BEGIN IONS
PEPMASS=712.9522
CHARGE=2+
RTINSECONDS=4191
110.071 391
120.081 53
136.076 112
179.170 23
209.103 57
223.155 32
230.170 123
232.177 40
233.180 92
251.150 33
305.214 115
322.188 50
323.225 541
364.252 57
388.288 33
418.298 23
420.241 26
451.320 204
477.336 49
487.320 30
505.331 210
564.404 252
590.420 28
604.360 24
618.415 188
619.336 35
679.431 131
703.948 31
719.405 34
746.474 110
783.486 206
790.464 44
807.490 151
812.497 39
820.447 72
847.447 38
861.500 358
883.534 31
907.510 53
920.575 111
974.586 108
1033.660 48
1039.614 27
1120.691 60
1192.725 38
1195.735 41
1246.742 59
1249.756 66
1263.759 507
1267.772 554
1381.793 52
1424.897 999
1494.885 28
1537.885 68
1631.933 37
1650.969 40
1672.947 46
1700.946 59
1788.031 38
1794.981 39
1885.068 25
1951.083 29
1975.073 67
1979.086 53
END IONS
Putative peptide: [+304.2071]-SIIQDLK[+304.2071]
Reliability: 60%
Also possible: [+304.2071]-SLLQDLK[+304.2071] - 40%
Matched peaks, taking the likeliest candidate: 1424.90: p, 861.50: b5, 564.40: y2, 505.33: b2, 451.32: y1, 618.42: b3, 807.49: y4, 679.43: y3, 305.21: whole tag, 920.58: y5, 746.47: b4, 974.59: b6, 364.25: a1, 477.34: a2, 1033.66: y6, 790.46: y4-NH3, 703.95: p-H2O^2, 487.32: b2-H2O, 590.42: a3

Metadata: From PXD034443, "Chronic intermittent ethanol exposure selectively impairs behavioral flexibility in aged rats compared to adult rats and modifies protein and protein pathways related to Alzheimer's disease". Sample species: Rattus norvegicus. Sample details: material: hippocampus; time: aged (70 weeks old at start); tmt mix: ethanol gavage and water gavage rats; fraction: 10. Peptides were produced with trypsin as the protease. MS used: Q Exactive HF.